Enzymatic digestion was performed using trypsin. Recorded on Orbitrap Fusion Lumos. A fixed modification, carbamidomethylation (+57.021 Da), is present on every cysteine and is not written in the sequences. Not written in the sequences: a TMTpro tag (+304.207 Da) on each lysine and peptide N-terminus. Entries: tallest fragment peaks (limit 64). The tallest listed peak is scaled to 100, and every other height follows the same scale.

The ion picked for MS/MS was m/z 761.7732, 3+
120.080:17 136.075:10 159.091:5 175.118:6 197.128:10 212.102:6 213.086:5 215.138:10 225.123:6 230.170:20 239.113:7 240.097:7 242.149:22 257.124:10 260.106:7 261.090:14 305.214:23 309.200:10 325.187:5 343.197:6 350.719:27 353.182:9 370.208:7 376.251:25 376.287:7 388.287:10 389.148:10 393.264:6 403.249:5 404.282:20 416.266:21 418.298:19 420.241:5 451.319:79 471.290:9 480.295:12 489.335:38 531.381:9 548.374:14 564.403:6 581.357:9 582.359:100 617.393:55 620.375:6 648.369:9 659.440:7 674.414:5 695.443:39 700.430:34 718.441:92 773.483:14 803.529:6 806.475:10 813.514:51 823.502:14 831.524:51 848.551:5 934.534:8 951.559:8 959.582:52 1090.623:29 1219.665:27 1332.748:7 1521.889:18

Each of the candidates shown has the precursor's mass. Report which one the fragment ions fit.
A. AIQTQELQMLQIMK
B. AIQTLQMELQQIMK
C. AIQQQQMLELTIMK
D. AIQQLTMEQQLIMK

Answer B: AIQTLQMELQQIMK.

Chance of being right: 99%
Peaks accounted for:
ion	m/z
int(TL-H2O)	197.128
int(TL)	215.138
int(IQ)	242.149
int(QQ)	257.124
int(QM)	260.106
int(ME)	261.090
cleaved tag	305.214
int(IQT-H2O)	325.187
int(IQT)	343.197
int(LQQ)	370.208
b1	376.251
int(QME)	389.148
y1	451.319
b2	489.335
y2	582.359
b3	617.393
y3	695.443
b4-H2O	700.430
b4	718.441
a5	803.529
y4-NH3	806.475
b5-H2O	813.514
y4	823.502
b5	831.524
y5-NH3	934.534
y5	951.559
b6	959.582
b7	1090.623
b8	1219.665
b9	1332.748